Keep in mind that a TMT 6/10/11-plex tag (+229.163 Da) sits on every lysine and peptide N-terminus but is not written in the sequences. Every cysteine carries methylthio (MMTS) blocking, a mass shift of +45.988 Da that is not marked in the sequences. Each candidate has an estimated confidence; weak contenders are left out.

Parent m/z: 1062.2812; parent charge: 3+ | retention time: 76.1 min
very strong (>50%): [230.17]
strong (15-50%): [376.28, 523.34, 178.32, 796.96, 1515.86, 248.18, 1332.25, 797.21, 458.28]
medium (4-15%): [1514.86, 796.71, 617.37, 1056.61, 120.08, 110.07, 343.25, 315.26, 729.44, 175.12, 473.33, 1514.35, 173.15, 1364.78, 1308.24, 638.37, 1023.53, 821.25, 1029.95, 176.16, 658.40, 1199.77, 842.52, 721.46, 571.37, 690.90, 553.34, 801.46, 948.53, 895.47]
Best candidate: IDLSAIKIEFSKEQQEDFK - secure, 99%
Modifications: only the fixed ones | Molecular formula: C134[13C]16H242N28[15N]4O42 | Intensity explained: 53% | Cleavages seen: 13 of 18 | From protein: Myosin light chain 1/3, skeletal muscle isoform (Myl1, P05977) | Organism: Mus musculus | Neutral mass: 3183.822 Da | Order taken from the database: I8-E9, F10-E13, Q15-E16
Explained peaks: 120.08 [imm(F)] | 230.17 [intact tag] | 315.26 [a1] | 343.25 [b1] | 376.28 [y1] | 458.28 [b2] | 523.34 [y2] | 571.37 [b3] | 638.37 [y3] | 658.40 [b4] | 721.46 [b9++] | 729.44 [b5] | 842.52 [b6] | 895.47 [y5] | 1023.53 [y6] | 1056.61 [parent-NH3+++] | 1199.77 [b7]

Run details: The biological source of the sample is Mus musculus. Recorded for this sample: strain: C57BL/6J; material: quadriceps muscle; extract: TiO2 phosphopeptide enrichment (acetyl-lysine flow-through); sex: male; mixed groups: young, aged, aged + Corylin, pooled reference. enzyme=trypsin. These spectra were measured on Orbitrap Fusion Lumos.